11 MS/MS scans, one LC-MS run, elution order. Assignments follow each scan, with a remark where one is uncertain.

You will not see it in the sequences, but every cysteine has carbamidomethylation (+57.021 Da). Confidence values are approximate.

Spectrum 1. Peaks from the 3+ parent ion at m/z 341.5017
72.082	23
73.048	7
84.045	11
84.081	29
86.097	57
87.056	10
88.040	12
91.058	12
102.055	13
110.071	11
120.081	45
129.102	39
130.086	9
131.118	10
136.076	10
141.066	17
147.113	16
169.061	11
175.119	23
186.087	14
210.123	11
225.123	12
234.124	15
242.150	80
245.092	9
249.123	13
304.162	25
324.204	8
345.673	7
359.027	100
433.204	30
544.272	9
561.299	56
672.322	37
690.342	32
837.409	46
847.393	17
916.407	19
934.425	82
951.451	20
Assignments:
175.12,y1
304.16,y2
433.20,y3
561.30,y4
690.34,y5
345.67,y5(2+)
837.41,y6
951.45,y7
186.09,b2
544.27,y4-NH3
934.43,y7-NH3
169.06,b2-NH3
84.05,imm. E-H2O
84.08,imm. K-NH3
87.06,imm. N
102.06,imm. E
120.08,imm. F
Proposed peptide: ANFEKEER, 0.99
Intensity explained: 46%
Backbone bonds with an ion: 7 of 7
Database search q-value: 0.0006
Order not fixed by the main ion series: none

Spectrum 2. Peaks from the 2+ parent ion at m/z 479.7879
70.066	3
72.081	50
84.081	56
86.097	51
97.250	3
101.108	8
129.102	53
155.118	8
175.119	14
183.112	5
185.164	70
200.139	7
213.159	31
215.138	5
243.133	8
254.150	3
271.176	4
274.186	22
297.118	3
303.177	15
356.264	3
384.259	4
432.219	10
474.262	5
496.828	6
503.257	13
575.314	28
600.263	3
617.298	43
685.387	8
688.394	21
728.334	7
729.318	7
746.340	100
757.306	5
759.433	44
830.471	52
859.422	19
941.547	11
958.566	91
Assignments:
175.12,y1
274.19,y2
474.26,y4
575.31,y5
688.39,y6
759.43,y7
830.47,y8
200.14,b2
271.18,b3
384.26,b4
685.39,b7
183.11,b2-NH3
254.15,b3-NH3
101.11,a1
356.26,a4
958.57,parent
72.08,imm. V
84.08,imm. K-NH3
86.10,imm. L/I
Proposed peptide: KAAITAEVR, 0.99
Intensity explained: 53%
Backbone bonds with an ion: 7 of 8
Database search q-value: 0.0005
Order not fixed by the main ion series: A6-E7

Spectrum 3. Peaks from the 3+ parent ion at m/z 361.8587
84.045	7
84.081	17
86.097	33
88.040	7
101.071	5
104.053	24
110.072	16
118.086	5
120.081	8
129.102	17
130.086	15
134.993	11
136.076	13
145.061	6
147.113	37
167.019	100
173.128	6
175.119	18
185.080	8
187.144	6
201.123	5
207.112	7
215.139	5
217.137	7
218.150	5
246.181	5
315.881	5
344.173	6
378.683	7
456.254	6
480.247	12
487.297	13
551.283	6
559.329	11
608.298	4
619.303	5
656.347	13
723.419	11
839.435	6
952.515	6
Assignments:
147.11,y1
246.18,y2
173.13,y3(2+)
839.44,y7
952.52,y8
129.10,y1-H2O
130.09,y1-NH3
217.14,a2
84.05,imm. E-H2O
84.08,imm. K-NH3
86.10,imm. L/I
104.05,imm. M
110.07,imm. H
Proposed peptide: MLNHENVVK, 0.99
Intensity explained: 39%
Backbone bonds with an ion: 5 of 8
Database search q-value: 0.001
Order not fixed by the main ion series: N3-N6

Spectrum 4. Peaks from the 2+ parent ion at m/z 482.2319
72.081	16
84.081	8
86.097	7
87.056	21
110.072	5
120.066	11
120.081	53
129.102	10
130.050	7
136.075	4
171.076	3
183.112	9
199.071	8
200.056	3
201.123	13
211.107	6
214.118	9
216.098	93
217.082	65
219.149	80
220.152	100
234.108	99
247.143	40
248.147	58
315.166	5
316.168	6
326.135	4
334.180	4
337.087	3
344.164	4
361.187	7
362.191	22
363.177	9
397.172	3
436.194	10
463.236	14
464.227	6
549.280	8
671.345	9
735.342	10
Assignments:
436.19,y3
549.28,y4
735.34,y6
671.35,y6-CH4SO
211.11,b2-H2O
326.14,b3-H2O
397.17,b4-H2O
201.12,a2
72.08,imm. V
86.10,imm. L/I
87.06,imm. N
Proposed peptide: EVDAIM[+15.9949]NR, 0.90
Intensity explained: 13%
Backbone bonds with an ion: 3 of 7
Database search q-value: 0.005
Order not fixed by the main ion series: E1-V2, D3-A4, M6-R8

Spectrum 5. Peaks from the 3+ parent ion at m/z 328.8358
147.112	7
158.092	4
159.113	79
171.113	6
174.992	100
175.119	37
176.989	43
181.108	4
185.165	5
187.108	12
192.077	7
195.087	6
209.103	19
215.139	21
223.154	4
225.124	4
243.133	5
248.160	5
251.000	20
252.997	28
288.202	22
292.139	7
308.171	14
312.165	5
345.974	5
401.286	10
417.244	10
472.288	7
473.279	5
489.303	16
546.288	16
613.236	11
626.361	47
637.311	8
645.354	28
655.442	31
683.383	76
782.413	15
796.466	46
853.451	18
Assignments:
175.12,y1
288.20,y2
417.24,y3
546.29,y4
645.35,y5
782.41,y6
853.45,y7
158.09,y1-NH3
Proposed peptide: MAHVEELR, 0.99
Intensity explained: 18%
Backbone bonds with an ion: 7 of 7
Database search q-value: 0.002
Order not fixed by the main ion series: none

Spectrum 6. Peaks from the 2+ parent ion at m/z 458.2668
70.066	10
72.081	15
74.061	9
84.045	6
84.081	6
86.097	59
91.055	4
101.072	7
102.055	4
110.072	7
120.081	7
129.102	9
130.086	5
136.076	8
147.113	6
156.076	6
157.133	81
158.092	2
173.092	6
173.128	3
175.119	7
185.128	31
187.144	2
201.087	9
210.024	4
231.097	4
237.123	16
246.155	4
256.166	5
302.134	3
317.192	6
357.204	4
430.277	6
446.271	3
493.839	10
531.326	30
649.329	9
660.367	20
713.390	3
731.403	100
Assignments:
175.12,y1
246.16,y2
317.19,y3
430.28,y4
531.33,y5
660.37,y6
731.40,y7
185.13,b2
256.17,b3
158.09,y1-NH3
713.39,y7-H2O
357.20,y7-H2O(2+)
157.13,a2
173.09,internal-AE-CO
201.09,internal-AE
231.10,internal-ET
302.13,internal-AET
74.06,imm. T
84.05,imm. E-H2O
86.10,imm. L/I
102.06,imm. E
Proposed peptide: AIAETLAAR, 0.99
Intensity explained: 75%
Backbone bonds with an ion: 7 of 8
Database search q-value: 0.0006
Order not fixed by the main ion series: A1-I2

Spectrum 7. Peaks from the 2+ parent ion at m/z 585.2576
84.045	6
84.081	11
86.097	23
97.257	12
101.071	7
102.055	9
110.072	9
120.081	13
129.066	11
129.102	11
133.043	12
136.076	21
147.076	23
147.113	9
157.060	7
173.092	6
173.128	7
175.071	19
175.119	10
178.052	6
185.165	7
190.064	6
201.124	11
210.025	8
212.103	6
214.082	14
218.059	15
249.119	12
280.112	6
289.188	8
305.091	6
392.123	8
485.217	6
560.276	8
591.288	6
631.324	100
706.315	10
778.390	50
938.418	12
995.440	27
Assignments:
147.11,y1
289.19,y3
631.32,y6
778.39,y7
938.42,y8
995.44,y9
175.07,b2
392.12,b4
129.10,y1-H2O
201.12,y2-NH3
157.06,b2-H2O
214.08,b3-H2O
147.08,a2
190.06,internal-GC-CO
212.10,internal-PN
218.06,internal-GC
305.09,internal-SGC
485.22,internal-PNMAA
84.08,imm. K-NH3
120.08,imm. F
133.04,imm. C(cam)
Proposed peptide: SSGCFPNMAAK, 0.99
Intensity explained: 67%
Backbone bonds with an ion: 6 of 10
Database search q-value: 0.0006
Order not fixed by the main ion series: P6-M8

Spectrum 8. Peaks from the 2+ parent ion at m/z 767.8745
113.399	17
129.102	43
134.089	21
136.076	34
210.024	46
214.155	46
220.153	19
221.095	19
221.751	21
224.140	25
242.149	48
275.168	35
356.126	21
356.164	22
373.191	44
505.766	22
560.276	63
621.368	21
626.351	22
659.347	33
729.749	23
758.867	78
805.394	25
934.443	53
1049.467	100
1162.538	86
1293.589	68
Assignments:
275.17,y2
805.39,y7
934.44,y8
1049.47,y9
1162.54,y10
1293.59,y11
242.15,b2
373.19,b3
129.10,y1-H2O
224.14,b2-H2O
356.16,b3-NH3
214.16,a2
758.87,parent-H2O(2+)
Proposed peptide: QLMLDETQTAEQK, 0.99
Intensity explained: 64%
Backbone bonds with an ion: 6 of 12
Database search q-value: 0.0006
Order not fixed by the main ion series: Q1-L2, T7-E11, Q12-K13

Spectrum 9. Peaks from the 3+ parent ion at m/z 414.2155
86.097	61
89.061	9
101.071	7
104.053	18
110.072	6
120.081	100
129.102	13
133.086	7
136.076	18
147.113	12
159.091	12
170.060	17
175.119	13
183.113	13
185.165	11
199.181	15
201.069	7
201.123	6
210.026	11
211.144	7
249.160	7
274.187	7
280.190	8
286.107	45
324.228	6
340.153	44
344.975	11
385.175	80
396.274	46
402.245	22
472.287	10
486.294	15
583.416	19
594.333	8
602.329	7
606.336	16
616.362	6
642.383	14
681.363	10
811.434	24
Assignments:
175.12,y1
274.19,y2
402.25,y3
606.34,y5
249.16,a2
86.10,imm. L/I
101.07,imm. Q
120.08,imm. F
136.08,imm. Y
Proposed peptide: YLTEQGFQVR, 0.90
Intensity explained: 33%
Backbone bonds with an ion: 4 of 9
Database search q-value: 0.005
Order not fixed by the main ion series: Y1-Q5, G6-F7

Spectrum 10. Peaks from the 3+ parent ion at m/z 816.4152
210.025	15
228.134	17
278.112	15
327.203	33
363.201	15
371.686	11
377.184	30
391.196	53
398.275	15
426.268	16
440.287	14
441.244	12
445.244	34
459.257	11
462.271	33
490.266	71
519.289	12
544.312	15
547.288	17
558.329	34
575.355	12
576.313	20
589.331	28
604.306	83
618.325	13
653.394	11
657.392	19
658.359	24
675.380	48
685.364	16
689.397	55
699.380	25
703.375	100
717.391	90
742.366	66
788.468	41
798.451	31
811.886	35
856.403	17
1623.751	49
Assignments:
742.37,y7
371.69,y7(2+)
856.40,y8
811.89,y16(2+)
Proposed peptide: GITINVVQPGPIDTDANPANGPMR, 0.60

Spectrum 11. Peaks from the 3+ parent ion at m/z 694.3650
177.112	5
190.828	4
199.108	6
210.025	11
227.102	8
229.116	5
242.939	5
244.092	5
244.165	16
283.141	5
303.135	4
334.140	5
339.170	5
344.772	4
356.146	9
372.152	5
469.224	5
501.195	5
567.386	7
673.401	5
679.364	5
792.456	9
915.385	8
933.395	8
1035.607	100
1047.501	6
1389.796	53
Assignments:
244.17,y2
567.39,y5
1035.61,y9
334.14,b3
933.40,b8
915.39,b8-H2O
199.11,internal-PE-CO
227.10,internal-PE
229.12,internal-VE
244.09,internal-NE
356.15,internal-PEE
372.15,internal-EQN
501.20,internal-EQNE
679.36,internal-PEELPL
Proposed peptide: EGFVEQNEIPEELPLLPK, 0.90
Intensity explained: 61%
Backbone bonds with an ion: 5 of 17
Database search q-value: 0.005
Order not fixed by the main ion series: E1-F3, V4-E8, P10-L13, P14-L16, P17-K18

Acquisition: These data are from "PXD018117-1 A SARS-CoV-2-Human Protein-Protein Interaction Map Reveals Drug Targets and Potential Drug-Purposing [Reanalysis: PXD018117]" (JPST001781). Affinity-purification mass spectrometry was used to map physical interactions between 26 SARS-CoV-2 proteins, used as baits, and human host proteins in cultured human cells, to find druggable host factors. Enzyme used for proteolysis: trypsin. Instrument of acquisition: Q Exactive Plus.